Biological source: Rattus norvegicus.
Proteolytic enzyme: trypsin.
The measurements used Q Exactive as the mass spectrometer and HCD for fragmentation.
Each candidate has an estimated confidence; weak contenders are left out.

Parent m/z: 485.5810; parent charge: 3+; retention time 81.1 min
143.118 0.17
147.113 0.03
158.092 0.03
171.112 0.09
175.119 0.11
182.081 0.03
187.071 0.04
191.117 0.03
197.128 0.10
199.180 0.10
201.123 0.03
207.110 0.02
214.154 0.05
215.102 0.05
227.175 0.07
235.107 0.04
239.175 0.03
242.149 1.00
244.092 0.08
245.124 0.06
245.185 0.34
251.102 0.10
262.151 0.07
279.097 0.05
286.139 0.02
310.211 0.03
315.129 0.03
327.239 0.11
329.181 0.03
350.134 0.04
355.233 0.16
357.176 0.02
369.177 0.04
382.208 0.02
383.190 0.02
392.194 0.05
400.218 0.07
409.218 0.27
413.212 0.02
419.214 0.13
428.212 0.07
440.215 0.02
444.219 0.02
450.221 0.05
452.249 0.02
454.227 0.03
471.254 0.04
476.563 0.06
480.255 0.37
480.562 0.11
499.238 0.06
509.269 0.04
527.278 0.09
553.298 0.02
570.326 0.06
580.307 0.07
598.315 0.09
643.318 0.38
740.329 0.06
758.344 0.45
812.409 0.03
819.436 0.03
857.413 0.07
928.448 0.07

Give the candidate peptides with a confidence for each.
VAGEGLAVDYAFSR (near certain, 99%)

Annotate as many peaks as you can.
y1 175.119
y2 262.151
y3 409.218
y4 480.255
y5 643.318
y6 758.344
y7 857.413
y8 928.448
b2 171.112
b4 357.176
b6 527.278
b7 598.315
b9 812.409
y1-NH3 158.092
y2-NH3 245.124
y3-NH3 392.194
y6-H2O 740.329
b6-H2O 509.269
b7-H2O 580.307
a2 143.118
a4 329.181
a7 570.326
internal GE 187.071
internal YA-CO 207.110
internal VD 215.102
internal YA 235.107
internal GLA 242.149
internal GEG 244.092
internal DY-CO 251.102
internal DY 279.097
internal AVD 286.139
internal AGEG 315.129
internal DYA 350.134

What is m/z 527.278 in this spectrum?
Assignment for m/z 527.278: b6, i.e. the first 6 residues (VAGEGL), charge 1+.